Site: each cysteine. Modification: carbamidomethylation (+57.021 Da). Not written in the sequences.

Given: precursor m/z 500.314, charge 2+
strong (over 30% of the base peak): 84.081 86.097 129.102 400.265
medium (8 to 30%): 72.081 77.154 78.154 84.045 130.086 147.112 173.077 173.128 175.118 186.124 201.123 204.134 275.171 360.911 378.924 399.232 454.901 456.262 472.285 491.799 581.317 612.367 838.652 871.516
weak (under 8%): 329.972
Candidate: KGDVVLIAGK, almost certain
PTMs: none | Formula: C45H82N12O13 | Calculated monoisotopic mass: 998.6124 Da | Explained intensity: 63% | Cleavages seen: 6 of 9 | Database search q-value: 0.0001 | Stretches of unproven order: D3-L6
What each peak is:
- y1, 147.112
- y2, 204.134
- y3, 275.171
- y9, 871.516
- b2, 186.124
- b6, 612.367
- y1-H2O, 129.102
- y1-NH3, 130.086
- p-NH3(2+), 491.799
- Imm-V, 72.081
- Imm-K-NH3, 84.081
- Imm-L/I, 86.097

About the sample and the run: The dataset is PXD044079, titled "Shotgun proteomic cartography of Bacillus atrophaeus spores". The sample originates from Bacillus atrophaeus ATCC 9372. The sample: strain: ATCC 9372; material: spores; extract: SDS-PAGE single band, trypsin digest. Peptides were generated by digestion with trypsin. For these measurements the instrument was Q Exactive HF.